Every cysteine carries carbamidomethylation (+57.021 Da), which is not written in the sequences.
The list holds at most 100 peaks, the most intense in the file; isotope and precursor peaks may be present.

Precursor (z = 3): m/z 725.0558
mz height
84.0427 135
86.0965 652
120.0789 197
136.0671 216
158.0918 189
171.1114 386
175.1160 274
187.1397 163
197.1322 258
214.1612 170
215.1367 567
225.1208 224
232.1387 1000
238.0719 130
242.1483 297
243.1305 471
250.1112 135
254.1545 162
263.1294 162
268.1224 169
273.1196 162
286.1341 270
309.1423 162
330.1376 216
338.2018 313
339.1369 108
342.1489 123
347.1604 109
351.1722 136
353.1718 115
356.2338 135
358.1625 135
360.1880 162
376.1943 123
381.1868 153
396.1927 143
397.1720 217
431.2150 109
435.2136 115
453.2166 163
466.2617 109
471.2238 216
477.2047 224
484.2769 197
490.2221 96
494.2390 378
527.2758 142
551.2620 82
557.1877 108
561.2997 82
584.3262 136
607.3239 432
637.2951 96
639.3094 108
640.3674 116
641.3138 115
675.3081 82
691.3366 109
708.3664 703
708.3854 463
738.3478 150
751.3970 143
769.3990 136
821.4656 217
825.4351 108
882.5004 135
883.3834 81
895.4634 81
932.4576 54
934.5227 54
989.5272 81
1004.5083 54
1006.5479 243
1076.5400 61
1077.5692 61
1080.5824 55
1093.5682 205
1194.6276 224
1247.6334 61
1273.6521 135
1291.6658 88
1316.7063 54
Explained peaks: 175.1160 [y1] | 232.1387 [y2] | 494.2390 [y4] | 607.3239 [y5] | 708.3664 [y6] | 821.4656 [y7] | 1006.5479 [y9] | 1093.5682 [y10] | 1194.6276 [y11] | 1291.6658 [y12] | 243.1305 [b2] | 484.2769 [b4] | 769.3990 [b7] | 882.5004 [b8] | 1080.5824 [b10] | 158.0918 [y1-NH3] | 330.1376 [y3-NH3] | 477.2047 [y4-NH3] | 691.3366 [y6-NH3] | 1076.5400 [y10-NH3] | 1273.6521 [y12-H2O] | 225.1208 [b2-H2O] | 338.2018 [b3-H2O] | 466.2617 [b4-H2O] | 751.3970 [b7-H2O] | 215.1367 [a2] | 171.1114 [int LG] | 242.1483 [int LQ] | 273.1196 [int SGQ] | 471.2238 [int PTSGQ] | 86.0965 [immonium L/I] | 120.0789 [immonium F]
Call: ELLQLGDLPTSGQITLFDGR 99%
Mods: none
Molecular formula: C96H157N25O32
Theoretical neutral mass: 2172.1426 Da
Mass error: +1.3 ppm
Explained intensity: 57%
Backbone bonds with an ion: 13 of 19
Measured neutral mass: 2172.146 Da
Order not fixed by the main ion series: E1-L2, L3-Q4, L5-D7, G12-Q13, F17-D18

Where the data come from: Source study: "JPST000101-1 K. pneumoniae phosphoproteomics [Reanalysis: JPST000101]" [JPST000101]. Sample origin: Klebsiella pneumoniae. Recorded for this sample: extract: phosphopeptide enrichment. The protease used was trypsin. Spectra were acquired on TripleTOF 5600.